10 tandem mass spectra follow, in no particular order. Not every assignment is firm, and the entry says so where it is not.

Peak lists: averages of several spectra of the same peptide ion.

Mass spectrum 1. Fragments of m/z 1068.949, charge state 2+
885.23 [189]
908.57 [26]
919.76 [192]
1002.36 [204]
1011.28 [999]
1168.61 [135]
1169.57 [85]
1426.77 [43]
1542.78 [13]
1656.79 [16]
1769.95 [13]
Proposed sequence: NSS(ph)INDEEPYHYTNFVK (0.65) / NS(ph)SINDEEPYHYTNFVK (0.25)
The fragments leave the site open.
Identified fragments, taking the likeliest candidate: y14 2+ at 885.23; y7 at 908.57; y15-H3PO4 2+ at 919.76; y9 at 1168.61; y9 13C at 1169.57; y11 at 1426.77

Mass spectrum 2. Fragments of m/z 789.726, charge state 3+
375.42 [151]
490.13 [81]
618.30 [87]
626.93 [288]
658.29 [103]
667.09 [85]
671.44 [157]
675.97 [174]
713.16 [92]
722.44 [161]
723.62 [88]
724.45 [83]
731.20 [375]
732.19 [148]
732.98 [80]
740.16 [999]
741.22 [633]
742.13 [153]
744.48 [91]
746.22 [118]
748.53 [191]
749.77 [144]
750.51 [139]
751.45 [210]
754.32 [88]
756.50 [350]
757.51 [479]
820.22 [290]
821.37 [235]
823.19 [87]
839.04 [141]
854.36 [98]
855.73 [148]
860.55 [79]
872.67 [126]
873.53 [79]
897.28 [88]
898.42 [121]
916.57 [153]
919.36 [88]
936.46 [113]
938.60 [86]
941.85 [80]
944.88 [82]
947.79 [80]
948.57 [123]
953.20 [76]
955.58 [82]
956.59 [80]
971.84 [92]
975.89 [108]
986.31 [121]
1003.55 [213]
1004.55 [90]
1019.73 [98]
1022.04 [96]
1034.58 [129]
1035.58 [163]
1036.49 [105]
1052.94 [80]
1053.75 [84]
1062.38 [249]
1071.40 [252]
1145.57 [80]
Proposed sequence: LLFSNLLAYDLTSFNS(ph)LNNK (0.85) / anything else (0.15)
Chemical formula: C105H164N25O35P; Intensity explained: 27%; Order not fixed by the main ion series: F3-N5, L6-A8, D10-T12, F14-L17, N18-K20
Identified fragments: y3 at 375.42; y11 2+ at 667.09; y6-H3PO4 or b6-NH3 at 671.44; y12 2+ at 748.53; y6-H2O at 751.45; precursor-H3PO4 3+ at 757.51; b8 at 872.67; b8 13C at 873.53; y15 2+ at 897.28; y7 at 916.57; y8 at 1003.55; y8 13C at 1004.55; b9 at 1035.58; b9 13C at 1036.49; b19-H3PO4 2+ or y18-H2O 2+ at 1062.38; y18 2+ at 1071.40

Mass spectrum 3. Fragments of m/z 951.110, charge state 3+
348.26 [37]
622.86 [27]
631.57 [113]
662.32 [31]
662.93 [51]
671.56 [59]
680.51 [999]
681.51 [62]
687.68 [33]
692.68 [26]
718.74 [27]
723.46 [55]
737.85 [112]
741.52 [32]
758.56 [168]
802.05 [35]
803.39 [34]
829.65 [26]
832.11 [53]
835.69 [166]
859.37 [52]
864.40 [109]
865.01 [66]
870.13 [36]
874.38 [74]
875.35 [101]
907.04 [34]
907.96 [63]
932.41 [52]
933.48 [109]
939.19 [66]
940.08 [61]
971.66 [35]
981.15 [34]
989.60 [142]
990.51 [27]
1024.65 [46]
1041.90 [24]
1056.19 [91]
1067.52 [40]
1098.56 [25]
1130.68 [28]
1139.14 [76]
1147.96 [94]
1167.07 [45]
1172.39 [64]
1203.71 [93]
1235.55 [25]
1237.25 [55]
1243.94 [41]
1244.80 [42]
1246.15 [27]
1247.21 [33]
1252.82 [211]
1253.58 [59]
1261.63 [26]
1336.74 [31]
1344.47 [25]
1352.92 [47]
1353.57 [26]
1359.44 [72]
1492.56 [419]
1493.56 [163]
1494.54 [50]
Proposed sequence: (ac)-AFSPLC(cam)GVNC(cam)TSRPS(ph)ASTINTFLTK (0.70) / (ac)-AFSPLC(cam)GVNC(cam)TS(ph)RPSASTINTFLTK (0.10) / (ac)-AFSPLC(cam)GVNC(cam)TSRPSAS(ph)TINTFLTK (0.05)
The fragments leave the site open.
Identified fragments, taking the likeliest candidate: b3 at 348.26; y12-H3PO4 2+ or y11 2+ at 631.57; y12 2+ at 680.51; y6 at 723.46; b13-H2O 2+ at 737.85; y13 2+ at 758.56; y14 2+ at 802.05; y22 3+ at 835.69; y23 3+ at 864.40; b8 at 874.38; y16 2+ at 932.41; y17 2+ at 989.60; y9 at 1024.65; y19 2+ at 1067.52; y20-H3PO4 2+ at 1098.56; y20 2+ at 1147.96; b21 2+ at 1172.39; y22-H3PO4 2+ or y21 2+ at 1203.71; b22 2+ at 1246.15; y23-H3PO4 2+ at 1247.21; y22 2+ at 1252.82; y12-H3PO4 at 1261.63; y12 at 1359.44; b13 at 1492.56; b13 13C at 1493.56

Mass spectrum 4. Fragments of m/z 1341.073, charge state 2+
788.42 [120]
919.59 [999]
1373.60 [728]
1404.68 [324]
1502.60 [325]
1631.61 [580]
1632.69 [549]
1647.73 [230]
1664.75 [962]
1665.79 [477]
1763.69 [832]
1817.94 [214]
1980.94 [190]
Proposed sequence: KIES(ph)YYS(ph)TQIEEMPLEVADYL (0.20) / KIES(ph)YYST(ph)QIEEMPLEVADYL (0.15) / KIESY(ph)YS(ph)TQIEEMPLEVADYL (0.10) / KIESYYS(ph)T(ph)QIEEMPLEVADYL (0.10) / anything else (0.45)
The fragments leave the site open.
Identified fragments, taking the likeliest candidate: y8 at 919.59; b10 at 1373.60; b11-H3PO4 at 1404.68; b11 at 1502.60; b12 at 1631.61; b12 13C at 1632.69; b13-H3PO4 at 1664.75; b13-H3PO4 13C at 1665.79; y15 at 1817.94; y16 at 1980.94

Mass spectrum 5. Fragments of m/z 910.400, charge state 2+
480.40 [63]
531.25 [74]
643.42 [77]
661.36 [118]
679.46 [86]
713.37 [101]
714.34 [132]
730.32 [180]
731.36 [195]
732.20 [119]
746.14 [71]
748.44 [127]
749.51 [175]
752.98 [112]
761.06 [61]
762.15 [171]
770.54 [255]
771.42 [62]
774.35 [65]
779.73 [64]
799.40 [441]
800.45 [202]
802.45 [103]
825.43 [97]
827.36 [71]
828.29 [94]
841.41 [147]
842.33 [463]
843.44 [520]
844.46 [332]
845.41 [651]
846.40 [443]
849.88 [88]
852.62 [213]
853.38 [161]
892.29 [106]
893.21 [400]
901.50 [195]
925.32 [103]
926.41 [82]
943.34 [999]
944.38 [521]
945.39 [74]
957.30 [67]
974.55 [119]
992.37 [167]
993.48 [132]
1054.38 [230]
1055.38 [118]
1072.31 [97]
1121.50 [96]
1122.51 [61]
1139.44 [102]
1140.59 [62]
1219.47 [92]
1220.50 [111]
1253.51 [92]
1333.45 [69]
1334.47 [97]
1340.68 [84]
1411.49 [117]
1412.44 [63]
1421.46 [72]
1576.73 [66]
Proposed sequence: SIQASNFEPSGS(ph)M(ox)QLK (0.55) / SIQASNFEPS(ph)GSM(ox)QLK (0.40)
The fragments leave the site open.
Identified fragments, taking the likeliest candidate: y6-H3PO4 at 661.36; b7-H2O at 730.32; b7-NH3 at 731.36; b7-NH3 13C at 732.20; b7 or y7-H3PO4 at 748.44; y7-H2O at 828.29; y8-H3PO4 at 845.41; precursor-H2O 2+ at 901.50; y8 at 943.34; y8 13C at 944.38; b9-NH3 at 957.30; b9 or y9-H3PO4 at 974.55; y9-H2O at 1054.38; y9-H2O 13C at 1055.38; y9 at 1072.31; y10-H3PO4 at 1121.50; y10-H3PO4 13C at 1122.51; y10 at 1219.47; y11 at 1333.45; b13-H3PO4 at 1334.47

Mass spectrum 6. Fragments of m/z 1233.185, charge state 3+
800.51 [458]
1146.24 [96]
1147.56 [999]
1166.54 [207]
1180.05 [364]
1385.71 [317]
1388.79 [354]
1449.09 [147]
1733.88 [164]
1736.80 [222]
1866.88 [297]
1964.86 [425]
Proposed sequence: Q(pyro)VEVS(ph)DNEEAADKEEEVTDEQLAFEMFEFAR (0.55) / Q(pyro)VEVSDNEEAADKEEEVT(ph)DEQLAFEMFEFAR (0.05) / anything else (0.40)
The fragments leave the site open.
Identified fragments, taking the likeliest candidate: y6 at 800.51; y9 at 1147.56; y11 at 1388.79; y14 at 1733.88; b15 at 1736.80; b17-H3PO4 at 1866.88; b17 at 1964.86

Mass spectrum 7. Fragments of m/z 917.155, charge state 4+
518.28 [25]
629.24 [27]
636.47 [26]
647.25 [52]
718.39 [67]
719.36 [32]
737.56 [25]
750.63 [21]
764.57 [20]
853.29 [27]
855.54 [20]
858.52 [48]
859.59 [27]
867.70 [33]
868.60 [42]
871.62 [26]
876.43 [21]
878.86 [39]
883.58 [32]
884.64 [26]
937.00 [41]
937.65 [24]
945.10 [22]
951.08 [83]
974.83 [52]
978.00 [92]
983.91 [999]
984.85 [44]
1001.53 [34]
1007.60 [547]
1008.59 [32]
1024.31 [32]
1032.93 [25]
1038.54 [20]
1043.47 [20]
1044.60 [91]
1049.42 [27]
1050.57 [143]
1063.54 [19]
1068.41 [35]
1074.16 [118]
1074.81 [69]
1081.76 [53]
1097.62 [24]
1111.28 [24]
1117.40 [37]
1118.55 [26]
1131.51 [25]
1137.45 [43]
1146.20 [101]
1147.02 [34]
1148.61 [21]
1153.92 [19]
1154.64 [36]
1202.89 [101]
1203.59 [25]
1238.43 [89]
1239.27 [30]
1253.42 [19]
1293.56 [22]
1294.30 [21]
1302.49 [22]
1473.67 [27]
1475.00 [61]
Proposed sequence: ADMEAEAPTFQALEDFSAELIDSGHHAS(ph)PEIEK (0.85) / ADMEAEAPTFQALEDFSAELIDS(ph)GHHASPEIEK (0.05) / ADMEAEAPTFQALEDFS(ph)AELIDSGHHASPEIEK (0.05)
The fragments leave the site open.
Chemical formula: C155H234N39O60PS; Intensity explained: 57%; Order not fixed by the main ion series: A1-E4, A5-E6, P8-F10, E14-H26, A27-K33
Identified fragments, taking the likeliest candidate: b6-H2O at 629.24; b6 at 647.25; b7 at 718.39; b7 13C at 719.36; y7 at 853.29; y26 3+ at 983.91; y27 3+ at 1007.60; y28 3+ or b29 3+ at 1050.57; b10 at 1063.54; y29 3+ at 1074.16; y20 2+ at 1146.20; y21 2+ at 1202.89; y22 2+ at 1238.43

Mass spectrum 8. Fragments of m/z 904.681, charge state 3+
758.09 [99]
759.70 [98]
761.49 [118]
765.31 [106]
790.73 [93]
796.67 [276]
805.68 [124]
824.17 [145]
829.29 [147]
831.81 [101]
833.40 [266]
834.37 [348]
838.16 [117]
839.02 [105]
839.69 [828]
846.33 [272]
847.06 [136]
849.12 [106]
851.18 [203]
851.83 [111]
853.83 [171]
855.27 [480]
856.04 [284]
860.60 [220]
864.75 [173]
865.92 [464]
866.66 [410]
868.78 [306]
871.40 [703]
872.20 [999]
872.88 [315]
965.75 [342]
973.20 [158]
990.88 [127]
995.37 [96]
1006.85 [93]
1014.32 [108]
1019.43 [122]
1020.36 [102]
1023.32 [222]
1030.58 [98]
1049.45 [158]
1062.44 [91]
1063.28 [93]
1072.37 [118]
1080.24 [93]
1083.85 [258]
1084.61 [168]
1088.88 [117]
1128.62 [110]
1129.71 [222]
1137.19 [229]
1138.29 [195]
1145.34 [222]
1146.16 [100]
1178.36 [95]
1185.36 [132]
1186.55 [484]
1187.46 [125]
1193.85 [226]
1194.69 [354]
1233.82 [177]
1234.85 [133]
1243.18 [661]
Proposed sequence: NILNDDGS(ph)S(ph)DGNDTDVHSMFDRK (0.40) / NILNDDGSS(ph)DGNDTDVHS(ph)MFDRK (0.25) / NILNDDGS(ph)SDGNDTDVHS(ph)MFDRK (0.15) / anything else (0.20)
The fragments leave the site open.
Identified fragments, taking the likeliest candidate: y13 2+ at 761.49; precursor-H3PO4 3+ at 872.20; b17 2+ or y17-H3PO4 2+ at 965.75; y17 2+ at 1014.32; y8 at 1019.43; y20 2+ at 1186.55; y21 2+ at 1243.18

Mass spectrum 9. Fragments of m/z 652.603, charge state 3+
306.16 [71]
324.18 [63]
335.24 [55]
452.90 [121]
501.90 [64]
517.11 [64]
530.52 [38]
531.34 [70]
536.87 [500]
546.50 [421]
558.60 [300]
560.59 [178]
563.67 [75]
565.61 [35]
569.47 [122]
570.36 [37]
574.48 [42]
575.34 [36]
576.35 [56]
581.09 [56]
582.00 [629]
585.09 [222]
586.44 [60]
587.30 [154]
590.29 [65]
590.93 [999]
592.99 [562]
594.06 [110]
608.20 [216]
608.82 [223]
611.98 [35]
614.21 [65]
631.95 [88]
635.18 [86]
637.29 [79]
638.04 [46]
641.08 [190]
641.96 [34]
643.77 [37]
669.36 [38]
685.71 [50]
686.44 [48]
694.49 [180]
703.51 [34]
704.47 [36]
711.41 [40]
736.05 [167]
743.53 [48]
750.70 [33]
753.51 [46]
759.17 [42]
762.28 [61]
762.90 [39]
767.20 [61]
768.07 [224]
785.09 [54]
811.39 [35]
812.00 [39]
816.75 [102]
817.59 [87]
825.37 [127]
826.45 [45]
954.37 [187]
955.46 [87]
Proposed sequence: DAHM(ox)NS(ph)LHENYNVSTK (0.99)
Chemical formula: C77H119N24O32PS; Intensity explained: 37%; Order not fixed by the main ion series: D1-A2, M4-N5, S6-L7, Y11-V13, S14-K16
Identified fragments: b3 at 324.18; y3 at 335.24; b9-H3PO4 2+ at 517.11; y9 2+ at 546.50; b5 at 585.09; y14 3+ at 590.93; y11-H3PO4 2+ at 637.29; y11 2+ at 686.44; y12-H3PO4 2+ at 694.49; y6 at 711.41; b7-H3PO4 at 767.20; y13-H3PO4 2+ at 768.07; b13 2+ at 811.39; y13 2+ at 816.75; y7 at 825.37; y7 13C at 826.45; y8 at 954.37; y8 13C at 955.46

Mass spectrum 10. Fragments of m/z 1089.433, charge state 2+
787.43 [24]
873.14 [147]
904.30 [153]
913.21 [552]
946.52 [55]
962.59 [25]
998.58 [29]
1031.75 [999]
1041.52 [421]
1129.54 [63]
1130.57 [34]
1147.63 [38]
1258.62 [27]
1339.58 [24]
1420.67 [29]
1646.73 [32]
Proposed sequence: VSS(ph)C(cam)PEYQNSNEQYHQK (0.25) / VSSC(cam)PEYQNS(ph)NEQYHQK (0.25) / VS(ph)SC(cam)PEYQNSNEQYHQK (0.10) / anything else (0.40)
The fragments leave the site open.
Identified fragments, taking the likeliest candidate: y14-H2O 2+ at 904.30; y14 2+ at 913.21; y7 at 946.52; y9-H2O at 1129.54; y9 at 1147.63; y10-NH3 at 1258.62; y11-H2O at 1420.67; y13-H2O at 1646.73

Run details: The biological source of the sample is Plasmodium falciparum. Dissociation method: CID. Low-resolution MS/MS; allow 0.5 m/z on fragment masses.